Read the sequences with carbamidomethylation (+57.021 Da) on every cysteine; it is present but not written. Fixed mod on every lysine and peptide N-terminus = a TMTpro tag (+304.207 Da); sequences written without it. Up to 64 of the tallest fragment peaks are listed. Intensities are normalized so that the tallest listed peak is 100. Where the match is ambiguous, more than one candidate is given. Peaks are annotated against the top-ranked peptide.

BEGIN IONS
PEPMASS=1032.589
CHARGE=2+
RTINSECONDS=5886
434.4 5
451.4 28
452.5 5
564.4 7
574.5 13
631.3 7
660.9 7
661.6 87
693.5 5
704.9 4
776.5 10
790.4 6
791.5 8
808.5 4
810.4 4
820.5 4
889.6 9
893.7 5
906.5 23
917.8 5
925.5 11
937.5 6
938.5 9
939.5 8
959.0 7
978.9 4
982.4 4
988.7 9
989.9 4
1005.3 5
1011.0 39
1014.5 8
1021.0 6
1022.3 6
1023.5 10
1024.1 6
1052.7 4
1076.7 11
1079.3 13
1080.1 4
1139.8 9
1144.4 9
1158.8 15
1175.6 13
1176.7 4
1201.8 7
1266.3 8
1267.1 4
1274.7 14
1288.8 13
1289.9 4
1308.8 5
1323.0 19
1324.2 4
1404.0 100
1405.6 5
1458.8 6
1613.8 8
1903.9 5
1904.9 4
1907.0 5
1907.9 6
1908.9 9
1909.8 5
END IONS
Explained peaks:
  451.4 y1 +K
  564.4 y2 +L
  661.6 y3 +P
  776.5 y4 +D
  889.6 y5 +L
  988.7 y6 +V
  1158.8 y8 +GI
  791.5 b4
  906.5 b5 +N(deam)
  1076.7 b7 +GI
  1175.6 b8 +V
  1288.8 b9 +L
  1404.0 b10 +D
  1023.5 parent-H2O^2+
  452.5 y1 isotope
  1176.7 b8 isotope
  1289.9 b9 isotope
Top candidate: EVEEN(deam)GIVLDPLK (99%)
Calculated monoisotopic mass: 2063.1647 Da; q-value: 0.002; From protein: Ceramide transfer protein (CERT1, Q9Y5P4); Position in protein: 433-445

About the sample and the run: organism=Homo sapiens. The sample: material: cultured cells; health: pancreatic ductal adenocarcinoma (KRAS mutant); extract: total peptides (global proteome); multiplexed conditions: SCH772984 1 uM vs vehicle (DMSO), 1 h and 24 h; fraction: 8. The proteins underwent trypsin digestion. Precursors were fragmented using CID; instrument: Orbitrap Fusion Lumos. Fragments were measured at unit resolution, so match them within 0.5 m/z.